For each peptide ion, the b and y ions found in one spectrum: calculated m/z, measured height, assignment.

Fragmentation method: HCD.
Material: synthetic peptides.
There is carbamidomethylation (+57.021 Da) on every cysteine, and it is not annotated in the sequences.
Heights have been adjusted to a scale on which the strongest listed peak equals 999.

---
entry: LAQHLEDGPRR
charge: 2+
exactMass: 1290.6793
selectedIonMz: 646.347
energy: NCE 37
masses: [175.119,185.128,313.187,421.728,428.273,450.246,485.294,490.257,554.286,563.330,589.805,600.321,692.373,729.364,807.400,842.448,864.421,961.474,979.507,1117.575]
heights: [829,80,100,20,10,280,999,220,110,160,120,90,100,70,430,70,20,40,60,90]
ion: ["y1","b2","b3","y7^2","y3","b4","y4","y8^2","y9^2","b5","y10^2","y5","b6","y6","b7","y7","b8","b9","y8","b10"]

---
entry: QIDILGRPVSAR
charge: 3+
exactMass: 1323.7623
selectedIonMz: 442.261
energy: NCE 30
masses: [175.119,242.150,265.158,333.188,343.209,371.720,428.262,484.804,529.309,542.317,598.859]
heights: [70,10,30,20,10,390,759,320,180,999,110]
ion: ["y1","b2","y5^2","y3","y6^2","y7^2","y8^2","y9^2","y5","y10^2","y11^2"]

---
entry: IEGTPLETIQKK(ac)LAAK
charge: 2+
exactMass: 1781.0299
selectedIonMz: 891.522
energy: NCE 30
masses: [147.113,218.150,243.134,289.187,300.155,401.203,402.271,572.377,586.356,691.424,700.472,741.948,770.459,828.530,834.980,941.614,1042.662,1171.704,1284.789,1381.841,1539.911]
heights: [40,90,200,130,100,110,30,30,30,999,50,30,250,130,110,30,140,110,50,470,40]
ion: ["y1","y2","b2","y3","b3","b4","y4","y5","y10^2","y12^2","y6","y13^2","y14^2","y7","y15^2","y8","y9","y10","y11","y12","y14"]

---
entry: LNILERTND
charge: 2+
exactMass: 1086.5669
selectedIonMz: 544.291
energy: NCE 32
masses: [134.045,228.134,248.088,341.218,349.135,430.727,505.237,634.279,739.446,747.363,840.494,860.447,974.490]
heights: [20,849,10,140,10,10,130,619,20,999,20,679,260]
ion: ["y1","b2","y2","b3","y3","y7^2","y4","y5","b6","y6","b7","y7","y8"]

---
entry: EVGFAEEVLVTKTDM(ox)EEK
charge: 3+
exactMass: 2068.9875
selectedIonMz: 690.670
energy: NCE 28
masses: [147.113,229.118,276.155,286.140,499.229,548.763,552.233,605.305,633.288,654.839,719.361,768.308,783.882,819.401,833.406,892.935,896.403,897.927,921.445,997.451,1096.519,1209.603,1308.672]
heights: [50,120,20,30,10,50,40,80,40,90,190,80,450,999,20,100,50,70,629,170,100,70,30]
ion: ["y1","b2","y2","b3","y8^2","y9^2","y4","y10^2","b6","y11^2","y12^2","y6","y13^2","y14^2","b15^2","y15^2","y7","b16^2","y16^2","y8","y9","y10","y11"]

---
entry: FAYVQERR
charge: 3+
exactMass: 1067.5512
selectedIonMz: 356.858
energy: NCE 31
masses: [166.114,175.119,219.113,230.635,294.664,331.220,344.198,425.730,460.263,461.249,588.321,687.390]
heights: [140,559,70,20,70,170,340,919,50,999,150,110]
ion: ["y2^2","y1","b2","y3^2","y4^2","y2","y5^2","y6^2","y3","y7^2","y4","y5"]

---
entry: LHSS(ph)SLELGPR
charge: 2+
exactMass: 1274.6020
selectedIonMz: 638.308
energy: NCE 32
masses: [175.119,251.150,272.172,329.193,338.182,442.277,571.320,581.766,684.404,1025.466]
heights: [130,999,70,120,130,110,190,250,120,290]
ion: ["y1","b2","y2","y3","b3","y4","y5","y10^2","y6","y9"]

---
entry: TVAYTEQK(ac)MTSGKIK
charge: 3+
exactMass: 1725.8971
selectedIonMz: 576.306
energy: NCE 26
masses: [147.113,201.123,260.197,272.160,445.313,531.802,532.345,596.324,633.393,646.848,728.379,763.898,813.432,934.539,1062.598,1191.640,1292.688]
heights: [20,210,20,40,10,20,20,20,40,150,180,999,30,40,20,20,20]
ion: ["y1","b2","y2","b3","y4","y9^2","y5","y10^2","y6","y11^2","y12^2","y13^2","y14^2","y8","y9","y10","y11"]

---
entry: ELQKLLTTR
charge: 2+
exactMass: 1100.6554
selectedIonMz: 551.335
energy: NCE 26
masses: [175.119,243.134,276.167,371.193,377.214,430.272,486.814,490.298,603.382,612.372,725.456,731.477,859.536]
heights: [111,111,55,166,333,389,333,666,999,166,55,721,444]
ion: ["y1","b2","y2","b3","y3","y7^2","y8^2","y4","y5","b5","b6","y6","y7"]

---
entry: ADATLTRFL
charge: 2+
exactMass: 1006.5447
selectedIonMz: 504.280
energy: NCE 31
masses: [132.102,187.071,258.108,279.170,325.205,359.156,375.729,435.271,438.732,536.319,649.403,729.389,750.451,821.488,876.457,936.515]
heights: [90,529,210,80,40,140,40,160,20,849,999,100,669,509,40,90]
ion: ["y1","b2","b3","y2","y5^2","b4","y6^2","y3","b8^2","y4","y5","b7","y6","y7","b8","y8"]

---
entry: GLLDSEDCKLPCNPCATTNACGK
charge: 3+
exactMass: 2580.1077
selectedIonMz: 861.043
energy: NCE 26
masses: [147.113,171.113,204.134,284.197,364.165,399.224,435.202,486.256,540.234,549.245,597.255,614.798,615.298,650.293,677.271,694.813,725.797,730.325,751.340,751.834,782.339,822.377,846.387,890.356,915.895,926.402,982.408,983.916,1018.451,1048.437,1079.461,1091.953,1131.535,1149.466,1193.504,1206.008,1353.534,1388.618,1450.587,1502.661]
heights: [20,200,60,160,70,120,60,70,999,70,110,30,80,160,20,50,699,40,260,100,70,250,100,50,20,180,160,240,90,140,909,320,579,509,150,120,30,60,220,150]
ion: ["y1","b2","y2","b3","y3","b4","y4","b5","y10^2","y5","y11^2","b11^2","b6","y6","y12^2","b12^2","y13^2","b7","y7","b13^2","y14^2","y8","y15^2","b8","b16^2","y16^2","y9","y17^2","b9","y18^2","y10","y19^2","b10","y20^2","y11","y21^2","y12","b12","y13","b13"]